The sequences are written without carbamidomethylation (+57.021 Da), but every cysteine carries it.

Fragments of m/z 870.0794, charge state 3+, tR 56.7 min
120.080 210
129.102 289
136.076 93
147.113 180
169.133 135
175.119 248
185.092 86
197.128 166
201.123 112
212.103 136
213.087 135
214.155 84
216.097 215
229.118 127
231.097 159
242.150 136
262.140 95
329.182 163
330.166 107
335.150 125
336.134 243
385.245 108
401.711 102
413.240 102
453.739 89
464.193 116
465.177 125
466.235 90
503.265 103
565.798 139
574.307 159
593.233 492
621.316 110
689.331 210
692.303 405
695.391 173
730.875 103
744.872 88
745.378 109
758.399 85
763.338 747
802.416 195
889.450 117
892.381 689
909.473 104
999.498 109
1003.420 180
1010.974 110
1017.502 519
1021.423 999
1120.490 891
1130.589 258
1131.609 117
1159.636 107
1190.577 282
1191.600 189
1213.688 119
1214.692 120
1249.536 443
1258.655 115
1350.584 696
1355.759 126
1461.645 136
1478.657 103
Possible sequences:
#1 KKMDADLSQLQTEVEEAVQ[Deamidated]ECR | firm, 99%
Mods: deamidation on Q19; Chemical formula: C106H178N30O42S2; Monoisotopic mass: 2607.2156 Da; Intensity explained: 73%; From protein: Myosin-7 (MYH7, P12883); Location: 1728-1749; Species: Homo sapiens; Measured neutral mass: 2607.216 Da
Marked peaks:
  175.119 y1
  335.150 y2
  464.193 y3
  593.233 y4
  692.303 y5
  763.338 y6
  892.381 y7
  1021.423 y8
  1120.490 y9
  1249.536 y10
  1350.584 y11
  1478.657 y12
  129.102 b2++
  503.265 b4
  574.307 b5
  689.331 b6
  802.416 b7
  401.711 b7++
  889.450 b8
  1017.502 b9
  1130.589 b10
  565.798 b10++
  1258.655 b11
  744.872 b13++
  1003.420 y8-H2O
  999.498 b9-H2O
  621.316 b11-NH3++
  201.123 LS internal
  213.087 TE-H2O internal
  214.155 QL-CO internal
  216.097 SQ internal
  229.118 DL internal
  231.097 TE internal
  242.150 QL internal
  329.182 LSQ internal
  330.166 TEV internal
  745.378 b13++ M+1

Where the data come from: Organism of origin: Homo sapiens. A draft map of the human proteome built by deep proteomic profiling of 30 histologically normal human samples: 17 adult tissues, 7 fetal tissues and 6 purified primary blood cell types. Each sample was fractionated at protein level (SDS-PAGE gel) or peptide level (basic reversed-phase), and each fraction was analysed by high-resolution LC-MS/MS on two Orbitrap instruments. Sample details: clinical group: histologically normal; time: fetal; material: heart; extract: basic reversed-phase peptide fractionation; method: basic reversed-phase fractionation, LTQ Orbitrap Elite; fraction: 12. The peptides come from proteins digested with trypsin. The experiment used HCD for fragmentation.